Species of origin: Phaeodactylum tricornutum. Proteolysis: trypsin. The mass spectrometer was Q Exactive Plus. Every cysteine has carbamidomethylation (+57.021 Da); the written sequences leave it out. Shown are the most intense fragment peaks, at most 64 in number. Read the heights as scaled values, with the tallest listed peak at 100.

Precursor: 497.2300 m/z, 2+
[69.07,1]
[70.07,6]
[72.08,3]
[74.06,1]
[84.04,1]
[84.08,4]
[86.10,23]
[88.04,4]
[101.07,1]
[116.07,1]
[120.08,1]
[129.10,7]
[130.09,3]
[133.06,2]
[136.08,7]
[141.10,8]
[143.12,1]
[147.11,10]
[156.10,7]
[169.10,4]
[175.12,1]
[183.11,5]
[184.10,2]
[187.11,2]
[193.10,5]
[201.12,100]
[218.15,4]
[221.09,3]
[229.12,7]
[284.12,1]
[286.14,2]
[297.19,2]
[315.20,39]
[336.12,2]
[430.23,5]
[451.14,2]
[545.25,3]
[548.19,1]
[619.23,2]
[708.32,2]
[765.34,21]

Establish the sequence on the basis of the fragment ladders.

The precursor's neutral mass is 992.445 Da, given m/z 497.2300 and charge 2+.

The y ladder begins at 19.018 (water plus a proton) and is read from the C-terminus:
y1 147.11: +128.09 = K
y2 218.15: +71.04 = A
y3 315.20: +97.05 = P
y4 430.23: +115.03 = D
y5 545.25: +115.02 = D
y6 708.32: +163.07 = Y
y7 765.34: +57.02 = G
Step from the last y ion to MH+: 228.11 = possibly D + L/I, or E + V, or M + P

From a start of one proton (1.007), the b ions read from the N-terminal end:
b2 229.12: +228.11 = possibly D + L/I, or E + V, or M + P
b3 286.14: +57.02 = G

That gives [228.11]GYDDPAK; these steps do not settle the rest.

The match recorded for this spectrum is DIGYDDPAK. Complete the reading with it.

228.11 = DI (calculated 228.111)
Whole peptide: calculated 992.445 Da, measured 992.445.

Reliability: secure
Fragment matches: 70.07 is immonium P; 84.08 is immonium K-NH3; 86.10 is immonium L/I; 88.04 is a1; 129.10 is y1-H2O; 130.09 is y1-NH3; 136.08 is immonium Y; 141.10 is internal PA-CO; 147.11 is y1; 169.10 is internal PA; 193.10 is internal GY-CO; 201.12 is a2; 218.15 is y2; 221.09 is internal GY; 229.12 is b2; 284.12 is internal DPA; 286.14 is b3; 297.19 is y3-H2O; 315.20 is y3; 336.12 is internal GYD; 430.23 is y4; 451.14 is internal GYDD; 545.25 is y5; 708.32 is y6; 765.34 is y7